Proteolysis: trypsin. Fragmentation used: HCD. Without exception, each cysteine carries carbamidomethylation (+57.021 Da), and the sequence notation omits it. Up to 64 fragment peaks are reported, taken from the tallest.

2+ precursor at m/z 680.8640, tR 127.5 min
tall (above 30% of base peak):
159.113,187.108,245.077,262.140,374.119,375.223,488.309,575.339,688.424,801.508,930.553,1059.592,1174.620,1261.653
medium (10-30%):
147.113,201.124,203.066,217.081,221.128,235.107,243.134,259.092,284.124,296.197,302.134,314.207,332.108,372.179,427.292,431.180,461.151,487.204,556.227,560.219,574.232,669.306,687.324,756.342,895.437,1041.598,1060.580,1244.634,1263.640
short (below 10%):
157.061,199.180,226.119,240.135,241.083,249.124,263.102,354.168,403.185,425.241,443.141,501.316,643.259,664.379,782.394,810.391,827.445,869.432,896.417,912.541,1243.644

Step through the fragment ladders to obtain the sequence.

Precursor: m/z 680.8640; charge: 2+; neutral mass: 1359.713 Da.

y ions, from the C-terminus, starting at water plus a proton (19.018):
y1 147.113: +128.095 = K
y2 262.140: +115.027 = D
y3 375.223: +113.083 = L/I
y4 488.309: +113.086 = L/I
y5 575.339: +87.030 = S
y6 688.424: +113.085 = L/I
y7 801.508: +113.084 = L/I
y8 930.553: +129.045 = E
y9 1059.592: +129.039 = E
y10 1174.620: +115.028 = D
y11 1261.653: +87.033 = S
Delta mass, final y ion to intact peptide (MH+): 99.07 = V

From a start of one proton (1.007), the b ions read from the N-terminal end:
b2 187.108: +186.101 = possibly S + V (order not shown)
b3 302.134: +115.026 = D
b4 431.180: +129.046 = E
b5 560.219: +129.039 = E

Record: peptide VSDEELLSLIDK, matched; mass 1359.713 Da, calculated. Note that the steps do not separate L from I.

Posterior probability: 0.99
Assigned peaks:
147.113,y1 +K
262.140,y2 +D
375.223,y3 +I
488.309,y4 +L
575.339,y5 +S
688.424,y6 +L
801.508,y7 +L
930.553,y8 +E
1059.592,y9 +E
1174.620,y10 +D
1261.653,y11 +S
187.108,b2 +VS
302.134,b3 +D
431.180,b4 +E
560.219,b5 +E
912.541,y8-H2O
1243.644,y11-H2O
1244.634,y11-NH3
284.124,b3-H2O
159.113,a2
403.185,a4
201.124,internal LS
203.066,internal SD
217.081,internal DE-CO
241.083,internal EE-H2O
243.134,internal EL
245.077,internal DE
259.092,internal EE
296.197,internal LLS-H2O
314.207,internal LLS
332.108,internal SDE
354.168,internal EEL-H2O
372.179,internal EEL
374.119,internal DEE
427.292,internal LLSL
461.151,internal SDEE
487.204,internal DEEL